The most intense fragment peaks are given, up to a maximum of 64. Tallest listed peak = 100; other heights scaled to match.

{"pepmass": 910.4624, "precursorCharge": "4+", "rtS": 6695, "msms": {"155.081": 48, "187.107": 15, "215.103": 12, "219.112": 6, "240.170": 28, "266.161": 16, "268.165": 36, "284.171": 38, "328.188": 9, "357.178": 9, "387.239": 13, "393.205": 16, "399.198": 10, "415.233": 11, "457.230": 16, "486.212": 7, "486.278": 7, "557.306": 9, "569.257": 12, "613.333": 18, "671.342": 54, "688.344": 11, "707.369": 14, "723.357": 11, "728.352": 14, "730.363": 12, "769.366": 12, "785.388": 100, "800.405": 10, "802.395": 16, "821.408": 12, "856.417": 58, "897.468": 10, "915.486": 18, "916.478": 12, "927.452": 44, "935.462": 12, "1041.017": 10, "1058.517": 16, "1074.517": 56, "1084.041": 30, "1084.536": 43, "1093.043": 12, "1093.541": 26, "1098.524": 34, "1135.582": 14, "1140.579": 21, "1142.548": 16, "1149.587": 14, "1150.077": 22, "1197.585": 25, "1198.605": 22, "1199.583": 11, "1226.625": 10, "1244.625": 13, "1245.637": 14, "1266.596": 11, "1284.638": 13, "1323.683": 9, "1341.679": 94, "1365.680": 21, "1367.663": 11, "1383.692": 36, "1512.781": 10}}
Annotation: y2 at 284.171 | y3 at 399.198 | y5 at 613.333 | y6 at 728.352 | y7 at 785.388 | y8 at 856.417 | y9 at 927.452 | y10 at 1074.517 | y12 at 1244.625 | y13 at 1341.679 | y13 2+ at 671.342 | b2 at 215.103 | b3 at 328.188 | b4 at 457.230 | b6 at 707.369 | b7 at 821.408 | b9 at 935.462 | b10 at 1098.524 | b11 at 1197.585 | b12 at 1284.638 | b13 at 1383.692 | b21 2+ at 1093.043 | b22 2+ at 1149.587 | b24 2+ at 1226.625 | y2-H2O at 266.161 | y13-H2O at 1323.683 | b12-H2O at 1266.596 | b13-H2O at 1365.680 | b20-NH3 2+ at 1041.017 | b21-H2O 2+ at 1084.041 | b21-NH3 2+ at 1084.536 | b22-H2O 2+ at 1140.579 | a2 at 187.107 | internal PG at 155.081 | internal FA at 219.112 | internal IPG at 268.165 | internal PGTT at 357.178 | internal PGIF at 415.233 | internal PGIFAA at 557.306 | b21 2+ M+1 at 1093.541 | y12 M+1 at 1245.637
Shortlist:
  DVLELHNGGYVSVKPGTTETSIPGIFAAGDLTDHK [confident]
Error: -1.6 ppm
Intensity explained: 77%
Bond coverage: 22 of 34
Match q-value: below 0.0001
Protein's organism: Ruegeria pomeroyi
Observed mass: 3637.820 Da
Stretches of unproven order: D1-V2, L5-H6, K14-S21, L31-T32, H34-K35

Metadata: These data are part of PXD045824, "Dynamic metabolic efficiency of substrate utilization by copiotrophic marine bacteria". Species in the dataset: Alteromonas macleodii and Ruegeria pomeroyi DSS-3. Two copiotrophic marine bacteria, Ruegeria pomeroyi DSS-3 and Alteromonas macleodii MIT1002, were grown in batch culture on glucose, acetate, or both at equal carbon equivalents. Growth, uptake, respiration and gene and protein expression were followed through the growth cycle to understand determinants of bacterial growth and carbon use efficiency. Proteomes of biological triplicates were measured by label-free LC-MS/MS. Sample details: strain: DSS-3; material: cells; medium: acetate. Digestion: trypsin. The mass spectrometer used for acquisition was Orbitrap Fusion.